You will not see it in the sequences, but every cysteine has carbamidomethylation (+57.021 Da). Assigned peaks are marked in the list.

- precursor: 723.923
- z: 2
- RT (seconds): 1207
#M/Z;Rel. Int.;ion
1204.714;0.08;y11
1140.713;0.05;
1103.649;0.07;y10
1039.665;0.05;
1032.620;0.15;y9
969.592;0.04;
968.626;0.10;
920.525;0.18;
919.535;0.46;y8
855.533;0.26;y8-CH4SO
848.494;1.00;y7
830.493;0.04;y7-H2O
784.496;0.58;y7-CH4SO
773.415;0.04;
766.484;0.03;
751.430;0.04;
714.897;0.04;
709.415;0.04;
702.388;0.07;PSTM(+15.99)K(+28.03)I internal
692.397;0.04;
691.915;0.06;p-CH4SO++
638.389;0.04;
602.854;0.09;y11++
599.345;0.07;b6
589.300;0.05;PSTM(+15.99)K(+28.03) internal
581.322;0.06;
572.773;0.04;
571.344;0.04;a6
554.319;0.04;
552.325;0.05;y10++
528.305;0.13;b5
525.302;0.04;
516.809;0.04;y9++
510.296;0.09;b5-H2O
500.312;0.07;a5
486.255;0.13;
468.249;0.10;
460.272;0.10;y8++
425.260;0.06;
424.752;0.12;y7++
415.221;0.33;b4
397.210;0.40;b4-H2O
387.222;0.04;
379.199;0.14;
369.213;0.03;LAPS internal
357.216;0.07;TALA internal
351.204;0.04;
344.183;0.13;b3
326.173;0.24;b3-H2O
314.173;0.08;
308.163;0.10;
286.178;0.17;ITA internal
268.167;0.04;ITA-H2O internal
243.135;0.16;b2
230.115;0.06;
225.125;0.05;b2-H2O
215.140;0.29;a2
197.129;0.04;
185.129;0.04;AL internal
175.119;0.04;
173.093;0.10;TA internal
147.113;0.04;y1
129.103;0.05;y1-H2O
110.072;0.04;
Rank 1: EITALAPSTM(+15.99)K(+28.03)IK, 0.80
Neutral mass: 1445.831 Da

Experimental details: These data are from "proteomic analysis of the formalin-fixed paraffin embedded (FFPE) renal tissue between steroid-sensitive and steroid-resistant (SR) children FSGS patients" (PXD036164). The sample originates from Homo sapiens. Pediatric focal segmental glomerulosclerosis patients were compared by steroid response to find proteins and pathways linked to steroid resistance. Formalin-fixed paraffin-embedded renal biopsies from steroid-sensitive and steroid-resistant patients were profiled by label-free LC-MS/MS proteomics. Sample details: material: kidney biopsy, formalin-fixed paraffin-embedded; clinical group: focal segmental glomerulosclerosis (children). The digest was prepared with trypsin. Fragmentation: HCD; instrument: Q Exactive HF.